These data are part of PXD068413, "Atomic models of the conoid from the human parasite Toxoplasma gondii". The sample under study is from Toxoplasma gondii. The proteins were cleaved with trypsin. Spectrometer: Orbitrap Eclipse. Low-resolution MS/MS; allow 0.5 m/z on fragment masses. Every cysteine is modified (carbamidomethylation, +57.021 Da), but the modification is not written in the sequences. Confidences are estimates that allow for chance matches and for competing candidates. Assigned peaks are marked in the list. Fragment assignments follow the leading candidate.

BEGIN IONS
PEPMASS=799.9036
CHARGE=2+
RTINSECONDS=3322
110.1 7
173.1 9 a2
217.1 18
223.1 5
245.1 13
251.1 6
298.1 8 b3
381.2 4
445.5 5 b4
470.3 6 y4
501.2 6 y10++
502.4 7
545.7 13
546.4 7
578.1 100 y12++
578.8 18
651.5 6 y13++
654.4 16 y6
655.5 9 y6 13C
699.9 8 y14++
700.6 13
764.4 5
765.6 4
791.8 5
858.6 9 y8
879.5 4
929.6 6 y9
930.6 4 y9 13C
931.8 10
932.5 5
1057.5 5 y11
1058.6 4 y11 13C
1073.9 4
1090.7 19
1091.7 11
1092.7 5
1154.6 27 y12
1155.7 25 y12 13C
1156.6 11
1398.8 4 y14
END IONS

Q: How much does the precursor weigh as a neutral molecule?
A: 1597.793 Da, found by subtracting 1.00728 from the m/z and multiplying the difference by 2.

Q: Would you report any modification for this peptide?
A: Yes. Present: oxidation on M10.

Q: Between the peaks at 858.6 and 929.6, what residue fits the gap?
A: For a gap of 71.0, the match is alanine (A), with residue mass 71.0.

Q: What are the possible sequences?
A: SLPFPGAAGM(ox)PSPTPR
Posterior probability: 0.99

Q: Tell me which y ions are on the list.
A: y4, y6, y8, y9, y10, y11, y12, y13 and y14.

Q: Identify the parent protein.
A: Uncharacterized protein (TGME49_234250, S8ETW5), residues 635 to 650.